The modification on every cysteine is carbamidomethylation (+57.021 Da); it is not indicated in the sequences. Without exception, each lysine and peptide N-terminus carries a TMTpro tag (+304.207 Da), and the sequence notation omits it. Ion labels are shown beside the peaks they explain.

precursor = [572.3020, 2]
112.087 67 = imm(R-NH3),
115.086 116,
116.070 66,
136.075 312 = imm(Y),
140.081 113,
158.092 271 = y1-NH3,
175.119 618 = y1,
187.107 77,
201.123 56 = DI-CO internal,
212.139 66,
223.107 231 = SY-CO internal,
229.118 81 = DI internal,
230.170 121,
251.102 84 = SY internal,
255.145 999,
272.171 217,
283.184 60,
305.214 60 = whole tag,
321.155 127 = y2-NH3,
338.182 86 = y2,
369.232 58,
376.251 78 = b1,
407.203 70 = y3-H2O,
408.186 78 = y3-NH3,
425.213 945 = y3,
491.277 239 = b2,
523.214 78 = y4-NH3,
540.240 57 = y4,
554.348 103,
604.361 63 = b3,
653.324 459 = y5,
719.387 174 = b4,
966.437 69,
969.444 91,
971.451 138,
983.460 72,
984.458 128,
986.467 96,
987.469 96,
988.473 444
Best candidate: ADIDSYR, very strong
Monoisotopic mass: 1142.5892 Da; Precursor error: +0.2 ppm; Matched intensity: 57%; Backbone bonds with an ion: 6 of 6; Protein match: Tenascin (Tnc, Q80YX1); Position in protein: 918-924; Neutral mass: 1142.589 Da

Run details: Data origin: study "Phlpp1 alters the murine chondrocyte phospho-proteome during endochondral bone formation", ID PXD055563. Sample organism: Mus musculus. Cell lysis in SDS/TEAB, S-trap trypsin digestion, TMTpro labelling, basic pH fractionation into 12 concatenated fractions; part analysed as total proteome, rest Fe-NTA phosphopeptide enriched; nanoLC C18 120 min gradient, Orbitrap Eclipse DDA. Conditions of this sample: material: chondrocytes; extract: total protein (unenriched); fraction: 03. The protein sample was treated with trypsin for digestion.